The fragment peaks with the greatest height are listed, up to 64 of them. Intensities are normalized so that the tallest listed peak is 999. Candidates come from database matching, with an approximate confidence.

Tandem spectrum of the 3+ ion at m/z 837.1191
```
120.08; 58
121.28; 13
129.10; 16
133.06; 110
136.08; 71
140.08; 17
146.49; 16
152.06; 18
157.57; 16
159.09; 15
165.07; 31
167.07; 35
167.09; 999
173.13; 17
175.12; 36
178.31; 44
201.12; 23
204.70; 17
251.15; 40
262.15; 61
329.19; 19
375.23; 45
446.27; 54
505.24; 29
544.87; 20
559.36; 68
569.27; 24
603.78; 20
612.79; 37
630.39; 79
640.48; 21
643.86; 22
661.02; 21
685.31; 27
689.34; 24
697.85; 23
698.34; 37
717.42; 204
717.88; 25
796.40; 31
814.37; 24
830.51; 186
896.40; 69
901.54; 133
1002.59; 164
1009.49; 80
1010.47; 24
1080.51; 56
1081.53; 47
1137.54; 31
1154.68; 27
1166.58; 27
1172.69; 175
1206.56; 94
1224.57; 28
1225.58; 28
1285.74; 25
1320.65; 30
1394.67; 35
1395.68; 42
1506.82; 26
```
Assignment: IHSTYMYLAGSIGLTALSAIAISR 99%
Mods: none
Monoisotopic mass: 2508.3410 Da
Explained intensity: 53%
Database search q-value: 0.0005
Protein match: Growth hormone-inducible transmembrane protein (GHITM, Q9H3K2)
Protein positions: 124-147
Protein's organism: Homo sapiens
Measured neutral mass: 2508.335 Da
Order not fixed by the main ion series: I1-H2, S3-Y7
Fragment matches:
```
120.08; 58 "n/a"
121.28; 13 "n/a"
129.10; 16 "n/a"
133.06; 110 "n/a"
136.08; 71 "Imm-Y"
140.08; 17 "n/a"
146.49; 16 "n/a"
152.06; 18 "n/a"
157.57; 16 "n/a"
159.09; 15 "n/a"
165.07; 31 "n/a"
167.07; 35 "n/a"
167.09; 999 "n/a"
173.13; 17 "int(SI-CO)"
175.12; 36 "y1"
178.31; 44 "n/a"
201.12; 23 "int(SI)"
204.70; 17 "n/a"
251.15; 40 "b2"
262.15; 61 "y2"
329.19; 19 "n/a"
375.23; 45 "y3"
446.27; 54 "y4"
505.24; 29 "b8++"
544.87; 20 "n/a"
559.36; 68 "y5"
569.27; 24 "b10++"
603.78; 20 "b11-H2O++"
612.79; 37 "b11++"
630.39; 79 "y6"
640.48; 21 "n/a"
643.86; 22 "n/a"
661.02; 21 "n/a"
685.31; 27 "n/a"
689.34; 24 "n/a"
697.85; 23 "b13++"
698.34; 37 "b13++ M+1"
717.42; 204 "y7"
717.88; 25 "n/a"
796.40; 31 "n/a"
814.37; 24 "n/a"
830.51; 186 "y8"
896.40; 69 "b7"
901.54; 133 "y9"
1002.59; 164 "y10"
1009.49; 80 "b8"
1010.47; 24 "n/a"
1080.51; 56 "b9"
1081.53; 47 "n/a"
1137.54; 31 "b10"
1154.68; 27 "y12-H2O"
1166.58; 27 "n/a"
1172.69; 175 "y12"
1206.56; 94 "b11-H2O"
1224.57; 28 "b11"
1225.58; 28 "b11 M+1"
1285.74; 25 "n/a"
1320.65; 30 "n/a"
1394.67; 35 "b13"
1395.68; 42 "b13 M+1"
1506.82; 26 "n/a"
```

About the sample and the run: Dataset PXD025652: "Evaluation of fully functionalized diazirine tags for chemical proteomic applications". The sample was taken from Homo sapiens. Click to biotin-azide, streptavidin enrichment, on-bead trypsin digestion, TMT10 labeling, high-pH fractionation, nanoLC on Orbitrap Fusion Lumos with MS3 quantification. Proteins were subjected to digestion with trypsin. Mass spectrometer Orbitrap Fusion Lumos, fragmentation HCD.